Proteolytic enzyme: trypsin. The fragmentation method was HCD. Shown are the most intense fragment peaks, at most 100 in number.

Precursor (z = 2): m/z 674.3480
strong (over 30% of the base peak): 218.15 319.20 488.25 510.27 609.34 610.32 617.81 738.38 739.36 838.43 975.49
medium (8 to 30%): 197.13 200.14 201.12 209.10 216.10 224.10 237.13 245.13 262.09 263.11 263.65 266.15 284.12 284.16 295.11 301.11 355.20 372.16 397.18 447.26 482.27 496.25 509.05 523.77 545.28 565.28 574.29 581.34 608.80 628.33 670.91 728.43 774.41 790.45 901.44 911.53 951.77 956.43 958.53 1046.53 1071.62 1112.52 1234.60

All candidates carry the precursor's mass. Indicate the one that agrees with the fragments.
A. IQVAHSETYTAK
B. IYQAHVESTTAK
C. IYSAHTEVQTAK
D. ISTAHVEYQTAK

D. The b and y ion matches total 4 for A, 4 for B, 6 for C and 18 for D.

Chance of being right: 99%
Fragment assignments:
| m/z | ion |
|---|---|
| 218.15 | y_2 |
| 319.20 | y_3 |
| 447.26 | y_4 |
| 610.32 | y_5 |
| 739.36 | y_6 |
| 838.43 | y_7 |
| 975.49 | y_8 |
| 488.25 | y_8++ |
| 1046.53 | y_9 |
| 523.77 | y_9++ |
| 574.29 | y_10++ |
| 1234.60 | y_11 |
| 617.81 | y_11++ |
| 201.12 | b_2 |
| 510.27 | b_5 |
| 609.34 | b_6 |
| 738.38 | b_7 |
| 901.44 | b_8 |
| 200.14 | y_2-H2O |
| 565.28 | y_10-H2O++ |
| 608.80 | y_11-H2O++ |
| 284.16 | b_3-H2O |
| 355.20 | b_4-H2O |
| 482.27 | a_5 |
| 209.10 | int AH |
| 237.13 | int HV |
| 397.18 | int STAH |